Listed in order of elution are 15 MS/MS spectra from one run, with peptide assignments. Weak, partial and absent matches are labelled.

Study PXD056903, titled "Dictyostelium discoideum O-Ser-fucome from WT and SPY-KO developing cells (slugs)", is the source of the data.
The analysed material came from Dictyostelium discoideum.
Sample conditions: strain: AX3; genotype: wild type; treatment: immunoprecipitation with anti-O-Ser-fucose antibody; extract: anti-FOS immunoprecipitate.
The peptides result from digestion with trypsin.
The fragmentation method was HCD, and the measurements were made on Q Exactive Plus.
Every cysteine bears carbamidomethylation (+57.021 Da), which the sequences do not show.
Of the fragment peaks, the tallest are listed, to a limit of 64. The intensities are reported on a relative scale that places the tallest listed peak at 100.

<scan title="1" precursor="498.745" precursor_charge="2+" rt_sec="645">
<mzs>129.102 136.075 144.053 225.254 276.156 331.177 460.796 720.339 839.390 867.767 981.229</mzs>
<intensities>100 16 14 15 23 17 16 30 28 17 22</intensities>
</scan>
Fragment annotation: [(129.102, "a2"), (136.075, "immonium Y"), (276.156, "y2"), (720.339, "b6"), (839.390, "y6")]
Candidate: GVYERDEK with an M+1 precursor
ID confidence: about even, 55%
Competing matches: anything else, about even, 45%
Measured neutral mass: 995.475 Da (M+1 peak)

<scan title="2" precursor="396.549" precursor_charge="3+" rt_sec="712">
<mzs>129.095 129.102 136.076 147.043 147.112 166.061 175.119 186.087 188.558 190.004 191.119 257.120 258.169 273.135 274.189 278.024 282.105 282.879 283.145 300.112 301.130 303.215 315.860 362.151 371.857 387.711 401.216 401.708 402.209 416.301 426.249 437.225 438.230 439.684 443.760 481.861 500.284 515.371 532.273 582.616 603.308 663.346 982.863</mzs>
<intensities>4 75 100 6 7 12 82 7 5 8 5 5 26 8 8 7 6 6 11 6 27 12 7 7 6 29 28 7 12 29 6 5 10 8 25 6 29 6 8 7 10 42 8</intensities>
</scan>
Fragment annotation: [(136.076, "immonium Y"), (175.119, "y1"), (273.135, "a2"), (301.130, "b2"), (303.215, "y2"), (416.301, "y3"), (443.760, "y7²⁺"), (515.371, "y4")]
Candidate: YHNQEVIKR with an M+1 precursor
ID confidence: almost certain, 99%
PTMs: none; Species: Dictyostelium discoideum; Measured neutral mass: 1186.625 Da (M+1 peak); Order not fixed by the main ion series: Y1-H2, N3-E5

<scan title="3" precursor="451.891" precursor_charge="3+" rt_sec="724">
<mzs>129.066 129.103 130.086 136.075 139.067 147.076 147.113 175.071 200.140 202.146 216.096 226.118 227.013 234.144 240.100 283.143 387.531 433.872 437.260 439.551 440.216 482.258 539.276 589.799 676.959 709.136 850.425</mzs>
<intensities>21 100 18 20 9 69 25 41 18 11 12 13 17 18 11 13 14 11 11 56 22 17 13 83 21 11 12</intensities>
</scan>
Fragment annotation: [(129.103, "y1-H2O"), (130.086, "y1-NH3"), (147.076, "a2"), (147.113, "y1"), (175.071, "b2"), (216.096, "internal-TN"), (234.144, "y2"), (482.258, "y8²⁺"), (539.276, "y9²⁺"), (589.799, "y10²⁺"), (850.425, "y7")]
Candidate: SSTNIDNHHLSK with an M+1 precursor
ID confidence: almost certain, 99%
PTMs: none; Species: Dictyostelium discoideum; Measured neutral mass: 1352.651 Da (M+1 peak); Order not fixed by the main ion series: D6-L10

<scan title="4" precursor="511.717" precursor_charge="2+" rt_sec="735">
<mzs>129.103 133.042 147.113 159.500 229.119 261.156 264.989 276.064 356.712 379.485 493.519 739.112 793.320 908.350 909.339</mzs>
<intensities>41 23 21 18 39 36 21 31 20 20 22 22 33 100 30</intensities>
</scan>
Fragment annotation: [(129.103, "y1-H2O"), (133.042, "immonium C(cam)"), (147.113, "y1"), (229.119, "b2"), (261.156, "y2"), (276.064, "internal-DC"), (793.320, "y7"), (908.350, "y8")]
Candidate: IDCDAADNK with an M+1 precursor
ID confidence: almost certain, 99%
PTMs: only the fixed ones; Species: Dictyostelium discoideum; Measured neutral mass: 1021.419 Da (M+1 peak); Order not fixed by the main ion series: C3-D7

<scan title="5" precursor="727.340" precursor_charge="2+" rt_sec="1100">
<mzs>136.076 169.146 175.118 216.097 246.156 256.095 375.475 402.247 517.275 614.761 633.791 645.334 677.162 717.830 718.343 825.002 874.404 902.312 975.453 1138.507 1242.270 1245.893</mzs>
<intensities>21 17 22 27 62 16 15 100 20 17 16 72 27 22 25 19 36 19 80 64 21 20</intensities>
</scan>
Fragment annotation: [(136.076, "immonium Y"), (175.118, "y1"), (216.097, "internal-SQ"), (246.156, "y2"), (402.247, "y4"), (517.275, "y5"), (633.791, "y11²⁺"), (645.334, "y6"), (717.830, "parent-H2O²⁺"), (874.404, "y8"), (975.453, "y9"), (1138.507, "y10")]
Candidate: VSQYTNDQDGVAR with an M+1 precursor
ID confidence: almost certain, 99%
PTMs: none; Species: Dictyostelium discoideum; Measured neutral mass: 1452.665 Da (M+1 peak); Order not fixed by the main ion series: V1-S2, N6-D7, G10-V11

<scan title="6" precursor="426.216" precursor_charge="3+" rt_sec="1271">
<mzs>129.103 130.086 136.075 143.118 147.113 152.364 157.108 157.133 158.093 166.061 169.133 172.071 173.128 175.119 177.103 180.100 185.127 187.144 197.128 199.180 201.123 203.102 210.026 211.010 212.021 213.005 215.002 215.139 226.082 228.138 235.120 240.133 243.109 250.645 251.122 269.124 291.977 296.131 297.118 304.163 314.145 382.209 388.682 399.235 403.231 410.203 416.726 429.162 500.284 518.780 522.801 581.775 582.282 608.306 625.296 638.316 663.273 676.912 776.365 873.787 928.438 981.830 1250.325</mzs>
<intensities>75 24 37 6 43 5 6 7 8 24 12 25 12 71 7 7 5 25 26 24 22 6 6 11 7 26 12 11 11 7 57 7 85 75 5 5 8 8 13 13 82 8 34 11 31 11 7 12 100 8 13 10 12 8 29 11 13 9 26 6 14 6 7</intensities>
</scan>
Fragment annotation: [(157.108, "y1-H2O"), (158.093, "y1-NH3"), (175.119, "y1"), (250.645, "y4²⁺"), (304.163, "y2"), (388.682, "b7²⁺"), (403.231, "y3"), (429.162, "internal-PDTD"), (500.284, "y4"), (581.775, "y10²⁺"), (582.282, "y10²⁺+i"), (663.273, "internal-PHPDTD"), (776.365, "b7"), (928.438, "y8")]
Candidate: IPHPDTDPVER with an M+1 precursor
ID confidence: almost certain, 99%
PTMs: none; Species: Dictyostelium discoideum; Measured neutral mass: 1275.626 Da (M+1 peak); Order not fixed by the main ion series: P2-H3, P4-D7

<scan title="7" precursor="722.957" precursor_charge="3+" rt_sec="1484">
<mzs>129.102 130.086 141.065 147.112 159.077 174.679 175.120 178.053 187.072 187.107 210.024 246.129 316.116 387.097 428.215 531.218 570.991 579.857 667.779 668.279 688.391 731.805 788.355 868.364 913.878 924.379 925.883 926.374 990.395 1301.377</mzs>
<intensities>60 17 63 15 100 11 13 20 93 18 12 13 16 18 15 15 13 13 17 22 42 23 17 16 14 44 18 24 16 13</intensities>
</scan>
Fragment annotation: [(129.102, "y1-H2O"), (130.086, "y1-NH3"), (147.112, "y1"), (159.077, "a2"), (187.072, "b2"), (246.129, "y5²⁺"), (316.116, "b3"), (531.218, "y10²⁺"), (667.779, "y12²⁺"), (668.279, "y12²⁺+i"), (731.805, "y13²⁺"), (788.355, "y14²⁺"), (868.364, "y15²⁺"), (924.379, "y9"), (925.883, "y16²⁺"), (990.395, "y17²⁺")]
Candidate: GEEDCLQCLHGCESGATDK with an M+1 precursor
ID confidence: almost certain, 99%
PTMs: only the fixed ones; Species: Dictyostelium discoideum; Measured neutral mass: 2165.849 Da (M+1 peak); Order not fixed by the main ion series: G1-E2, C8-L9, G11-S14, G15-D18

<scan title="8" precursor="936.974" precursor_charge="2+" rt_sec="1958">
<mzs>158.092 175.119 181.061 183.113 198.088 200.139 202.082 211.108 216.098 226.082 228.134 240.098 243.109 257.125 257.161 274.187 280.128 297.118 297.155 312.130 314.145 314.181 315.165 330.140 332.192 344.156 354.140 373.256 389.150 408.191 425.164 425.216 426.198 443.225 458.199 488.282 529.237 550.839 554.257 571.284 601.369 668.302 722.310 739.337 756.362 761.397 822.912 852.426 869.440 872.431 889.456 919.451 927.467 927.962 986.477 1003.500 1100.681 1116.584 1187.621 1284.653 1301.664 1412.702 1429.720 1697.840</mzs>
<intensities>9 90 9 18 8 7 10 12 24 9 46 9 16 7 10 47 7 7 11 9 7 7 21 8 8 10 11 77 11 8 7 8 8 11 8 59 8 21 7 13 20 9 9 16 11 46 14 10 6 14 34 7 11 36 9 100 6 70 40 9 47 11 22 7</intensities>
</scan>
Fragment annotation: [(158.092, "y1-NH3"), (175.119, "y1"), (198.088, "internal-SQ-H2O"), (200.139, "a2"), (202.082, "internal-NS"), (211.108, "b2-NH3"), (216.098, "internal-SQ"), (228.134, "b2"), (243.109, "internal-QN"), (257.125, "internal-QQ"), (257.161, "y2-NH3"), (274.187, "y2"), (297.155, "b3-H2O"), (312.130, "internal-NSQ-H2O"), (314.145, "internal-QNA"), (315.165, "b3"), (330.140, "internal-NSQ"), (344.156, "internal-SQQ"), (373.256, "y3"), (389.150, "internal-CID"), (425.216, "b4-H2O"), (426.198, "b4-NH3"), (443.225, "b4"), (458.199, "internal-NSQQ"), (488.282, "y4"), (554.257, "b5-NH3"), (571.284, "b5"), (601.369, "y5"), (668.302, "b6-NH3"), (739.337, "b7-NH3"), (756.362, "b7"), (761.397, "y6"), (822.912, "y14²⁺"), (852.426, "b8-NH3"), (869.440, "b8"), (872.431, "y7-NH3"), (889.456, "y7"), (927.467, "parent-H2O²⁺"), (927.962, "parent-NH3²⁺"), (986.477, "y8-NH3"), (1003.500, "y8"), (1116.584, "y9"), (1187.621, "y10"), (1301.664, "y11"), (1412.702, "y12-NH3"), (1429.720, "y12"), (1697.840, "b15")]
Candidate: LNSQQNALNQCIDVVR with an M+1 precursor
ID confidence: almost certain, 99%
PTMs: only the fixed ones; Species: Dictyostelium discoideum; Measured neutral mass: 1871.933 Da (M+1 peak); Order not fixed by the main ion series: L1-N2

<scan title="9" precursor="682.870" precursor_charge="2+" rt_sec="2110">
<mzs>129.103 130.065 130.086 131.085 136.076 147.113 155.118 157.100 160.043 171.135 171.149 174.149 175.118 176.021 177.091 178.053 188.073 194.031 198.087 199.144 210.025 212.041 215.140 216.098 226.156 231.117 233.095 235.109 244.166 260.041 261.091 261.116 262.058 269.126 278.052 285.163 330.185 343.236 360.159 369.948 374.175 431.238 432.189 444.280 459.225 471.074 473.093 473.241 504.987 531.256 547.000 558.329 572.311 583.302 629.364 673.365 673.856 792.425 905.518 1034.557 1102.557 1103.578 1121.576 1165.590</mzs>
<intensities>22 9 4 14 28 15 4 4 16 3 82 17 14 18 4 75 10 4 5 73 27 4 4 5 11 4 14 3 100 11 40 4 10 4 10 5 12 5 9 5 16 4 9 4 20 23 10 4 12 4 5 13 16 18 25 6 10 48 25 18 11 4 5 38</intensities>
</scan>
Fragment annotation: [(129.103, "y1-H2O"), (130.086, "y1-NH3"), (136.076, "immonium Y"), (147.113, "y1"), (171.149, "a2"), (198.087, "internal-NT-H2O"), (199.144, "b2"), (216.098, "internal-NT"), (226.156, "y2-H2O"), (231.117, "internal-VM"), (233.095, "internal-ME-CO"), (235.109, "internal-YA"), (244.166, "y2"), (261.091, "internal-ME"), (330.185, "b3"), (343.236, "y3"), (360.159, "internal-VME"), (374.175, "internal-MEL"), (444.280, "y4"), (459.225, "b4"), (473.241, "internal-VMEL"), (558.329, "y5"), (572.311, "b5"), (583.302, "y10²⁺"), (629.364, "y6"), (673.365, "parent-H2O²⁺"), (673.856, "parent-NH3²⁺"), (792.425, "y7"), (905.518, "y8"), (1034.557, "y9"), (1102.557, "b10-H2O"), (1165.590, "y10")]
Candidate: VVMELYANTVPK with an M+1 precursor
ID confidence: almost certain, 99%
PTMs: none; Species: Dictyostelium discoideum; Measured neutral mass: 1363.725 Da (M+1 peak); Order not fixed by the main ion series: none

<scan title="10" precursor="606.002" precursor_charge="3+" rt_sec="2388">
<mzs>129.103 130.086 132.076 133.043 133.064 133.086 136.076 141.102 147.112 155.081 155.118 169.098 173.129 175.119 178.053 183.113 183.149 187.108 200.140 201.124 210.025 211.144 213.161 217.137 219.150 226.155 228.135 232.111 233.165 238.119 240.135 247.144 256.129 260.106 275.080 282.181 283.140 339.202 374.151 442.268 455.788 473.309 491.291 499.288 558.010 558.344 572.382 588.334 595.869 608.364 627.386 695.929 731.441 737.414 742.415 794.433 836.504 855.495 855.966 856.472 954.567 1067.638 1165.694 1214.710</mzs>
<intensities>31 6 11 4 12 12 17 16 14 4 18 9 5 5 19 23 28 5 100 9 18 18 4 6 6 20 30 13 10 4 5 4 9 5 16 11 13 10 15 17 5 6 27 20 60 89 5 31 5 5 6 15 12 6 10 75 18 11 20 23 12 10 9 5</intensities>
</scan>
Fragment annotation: [(129.103, "y1-H2O"), (130.086, "y1-NH3"), (133.043, "immonium C(cam)"), (147.112, "y1"), (200.140, "a2"), (228.135, "b2"), (374.151, "internal-NCV"), (442.268, "y4"), (499.288, "y5"), (627.386, "y6"), (737.414, "y13²⁺"), (742.415, "y7"), (794.433, "y14²⁺"), (855.495, "y8"), (954.567, "y9"), (1067.638, "y10"), (1214.710, "y11")]
Candidate: NINCVFIVLDKGPPTK with an M+1 precursor
ID confidence: almost certain, 99%
PTMs: only the fixed ones; Species: Dictyostelium discoideum; Measured neutral mass: 1814.984 Da (M+1 peak); Order not fixed by the main ion series: N1-I2, C4-V5, P13-T15

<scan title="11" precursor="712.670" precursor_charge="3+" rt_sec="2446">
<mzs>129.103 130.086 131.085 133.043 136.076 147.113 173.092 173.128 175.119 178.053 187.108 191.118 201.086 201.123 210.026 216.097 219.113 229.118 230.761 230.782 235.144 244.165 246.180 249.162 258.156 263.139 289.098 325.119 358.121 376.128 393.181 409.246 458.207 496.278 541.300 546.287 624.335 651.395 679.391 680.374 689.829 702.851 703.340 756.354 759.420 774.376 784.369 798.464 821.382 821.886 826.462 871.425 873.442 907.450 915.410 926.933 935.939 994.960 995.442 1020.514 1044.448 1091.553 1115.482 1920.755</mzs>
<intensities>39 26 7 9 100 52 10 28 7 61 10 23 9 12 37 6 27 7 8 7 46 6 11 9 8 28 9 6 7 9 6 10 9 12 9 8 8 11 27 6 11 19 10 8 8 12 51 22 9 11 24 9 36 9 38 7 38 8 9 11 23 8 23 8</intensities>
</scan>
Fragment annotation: [(129.103, "y1-H2O"), (130.086, "y1-NH3"), (133.043, "immonium C(cam)"), (136.076, "immonium Y"), (147.113, "y1"), (173.092, "internal-AE-CO"), (173.128, "internal-TV-CO"), (191.118, "a2"), (201.086, "internal-AE"), (201.123, "internal-TV"), (216.097, "internal-QS"), (219.113, "b2"), (235.144, "internal-YV-CO"), (246.180, "y2"), (263.139, "internal-YV"), (289.098, "internal-CQ"), (358.121, "internal-CQS-H2O"), (376.128, "internal-CQS"), (409.246, "y3"), (458.207, "y7²⁺"), (496.278, "y4"), (541.300, "internal-PKDTV"), (546.287, "b10²⁺"), (624.335, "y5"), (756.354, "b7-H2O"), (774.376, "b7"), (784.369, "y6"), (873.442, "b8"), (915.410, "y7"), (994.960, "b17²⁺"), (1020.514, "b9"), (1044.448, "y8"), (1091.553, "b10"), (1115.482, "y9")]
Candidate: AFNPKDTVFAEMCQSYVK with an M+1 precursor
ID confidence: almost certain, 99%
PTMs: only the fixed ones; Species: Dictyostelium discoideum; Measured neutral mass: 2134.988 Da (M+1 peak); Order not fixed by the main ion series: A1-F2, N3-T7

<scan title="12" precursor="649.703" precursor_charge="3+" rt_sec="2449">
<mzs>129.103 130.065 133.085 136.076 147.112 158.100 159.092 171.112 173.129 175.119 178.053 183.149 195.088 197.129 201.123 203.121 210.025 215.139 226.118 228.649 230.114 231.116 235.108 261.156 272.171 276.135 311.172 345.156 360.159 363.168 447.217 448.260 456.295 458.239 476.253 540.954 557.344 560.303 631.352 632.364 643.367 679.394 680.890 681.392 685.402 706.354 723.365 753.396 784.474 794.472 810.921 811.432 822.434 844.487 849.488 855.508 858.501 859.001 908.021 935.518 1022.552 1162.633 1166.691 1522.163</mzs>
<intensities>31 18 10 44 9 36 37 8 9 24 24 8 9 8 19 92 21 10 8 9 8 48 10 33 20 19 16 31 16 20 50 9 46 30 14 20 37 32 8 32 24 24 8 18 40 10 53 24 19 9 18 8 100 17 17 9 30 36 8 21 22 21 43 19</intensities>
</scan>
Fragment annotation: [(175.119, "y1"), (203.121, "a2"), (228.649, "y4²⁺"), (231.116, "b2"), (360.159, "b3"), (456.295, "y4"), (557.344, "y5"), (631.352, "b12²⁺"), (643.367, "parent-H2O³⁺"), (680.890, "y13²⁺"), (681.392, "y13²⁺+i"), (685.402, "y6"), (784.474, "y7"), (849.488, "y16-H2O²⁺"), (855.508, "y8"), (858.501, "y16²⁺"), (859.001, "y16²⁺+i"), (908.021, "y17²⁺"), (1162.633, "b11"), (1166.691, "y11")]
Candidate: MVELLGHPTIAVQTPALR with an M+1 precursor
ID confidence: almost certain, 99%
PTMs: none; Species: Dictyostelium discoideum; Measured neutral mass: 1946.087 Da (M+1 peak); Order not fixed by the main ion series: G6-H7, P8-I10, P15-L17

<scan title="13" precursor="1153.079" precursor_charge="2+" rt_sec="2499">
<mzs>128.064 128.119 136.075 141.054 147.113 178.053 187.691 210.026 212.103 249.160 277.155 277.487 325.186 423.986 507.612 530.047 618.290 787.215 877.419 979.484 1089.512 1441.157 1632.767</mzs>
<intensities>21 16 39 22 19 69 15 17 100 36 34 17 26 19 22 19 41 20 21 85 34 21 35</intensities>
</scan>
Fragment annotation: [(136.075, "immonium Y"), (147.113, "y1"), (249.160, "a2"), (277.155, "b2"), (325.186, "internal-PNL"), (618.290, "y5"), (1089.512, "y9"), (1632.767, "y15")]
Candidate: YLAPNLGSAQSITQELNNNEK with an M+1 precursor
ID confidence: highly likely, 85%
Competing matches: anything else, less likely, 15%
PTMs: none; Species: Dictyostelium discoideum; Measured neutral mass: 2304.143 Da (M+1 peak); Order not fixed by the main ion series: Y1-L2, A3-L6, G7-I12, T13-L16, N17-E20

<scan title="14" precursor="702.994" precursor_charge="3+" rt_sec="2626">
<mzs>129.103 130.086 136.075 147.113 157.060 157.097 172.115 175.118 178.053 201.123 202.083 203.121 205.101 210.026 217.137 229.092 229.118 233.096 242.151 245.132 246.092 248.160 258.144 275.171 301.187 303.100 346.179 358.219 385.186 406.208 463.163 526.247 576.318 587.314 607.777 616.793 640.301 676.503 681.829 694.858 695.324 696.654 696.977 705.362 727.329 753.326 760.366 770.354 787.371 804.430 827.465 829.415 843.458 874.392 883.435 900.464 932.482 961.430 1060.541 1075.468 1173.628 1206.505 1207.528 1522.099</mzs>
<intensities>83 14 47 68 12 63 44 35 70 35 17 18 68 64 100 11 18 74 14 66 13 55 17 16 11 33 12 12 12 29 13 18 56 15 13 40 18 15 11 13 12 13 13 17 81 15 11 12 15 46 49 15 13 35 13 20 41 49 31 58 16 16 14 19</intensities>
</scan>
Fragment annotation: [(129.103, "y1-H2O"), (130.086, "y1-NH3"), (136.075, "immonium Y"), (147.113, "y1"), (217.137, "a2"), (245.132, "b2"), (248.160, "y2"), (358.219, "b3"), (526.247, "y4"), (640.301, "y5"), (696.654, "parent-H2O³⁺"), (696.977, "parent-NH3³⁺"), (727.329, "y6"), (770.354, "b7-NH3"), (787.371, "b7"), (874.392, "y7"), (883.435, "b8-NH3"), (900.464, "b8"), (961.430, "y8"), (1075.468, "y9"), (1206.505, "y10")]
Candidate: MIINNNSLMNSFSNYDTK with an M+1 precursor
ID confidence: almost certain, 99%
PTMs: none; Species: Dictyostelium discoideum; Measured neutral mass: 2105.960 Da (M+1 peak); Order not fixed by the main ion series: M1-I2, N4-S7, Y15-D16

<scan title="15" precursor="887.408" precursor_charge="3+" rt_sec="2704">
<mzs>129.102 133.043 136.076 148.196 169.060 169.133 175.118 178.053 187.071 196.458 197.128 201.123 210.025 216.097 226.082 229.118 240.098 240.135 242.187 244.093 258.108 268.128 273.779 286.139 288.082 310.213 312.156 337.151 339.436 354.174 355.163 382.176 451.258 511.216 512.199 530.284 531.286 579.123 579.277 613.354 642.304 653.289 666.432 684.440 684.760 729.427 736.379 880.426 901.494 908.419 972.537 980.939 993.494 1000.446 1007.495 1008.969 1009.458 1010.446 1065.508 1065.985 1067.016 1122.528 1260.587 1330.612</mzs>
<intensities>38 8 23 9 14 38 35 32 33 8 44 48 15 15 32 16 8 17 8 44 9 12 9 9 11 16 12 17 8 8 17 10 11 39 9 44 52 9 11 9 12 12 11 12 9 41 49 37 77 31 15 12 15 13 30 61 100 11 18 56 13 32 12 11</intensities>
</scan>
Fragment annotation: [(169.060, "b2-H2O"), (175.118, "y1"), (187.071, "b2"), (268.128, "b3-H2O"), (286.139, "b3"), (288.082, "internal-GDD"), (382.176, "b4-H2O"), (511.216, "b5-H2O"), (512.199, "b5-NH3"), (642.304, "b6"), (736.379, "y7"), (908.419, "y9"), (1000.446, "y20-NH3²⁺"), (1007.495, "y10"), (1008.969, "y20²⁺"), (1065.508, "y21²⁺"), (1122.528, "y11"), (1330.612, "y13")]
Candidate: EGVNEIGDDIANTAHDVGDGFANTAR with an M+2 precursor
ID confidence: highly likely, 85%
Competing matches: EGVNEIGDDIAN(+0.98)TAHDVGDGFANTAR with an M+1 precursor, less likely, 5%
The 1 Da shift has two readings: isotope or deamidation.
PTMs: none; Species: Dictyostelium discoideum; Measured neutral mass: 2659.202 Da (M+2 peak); Order not fixed by the main ion series: E1-G2, N4-E5, G7-T13, A14-H15, G18-D19, G20-A25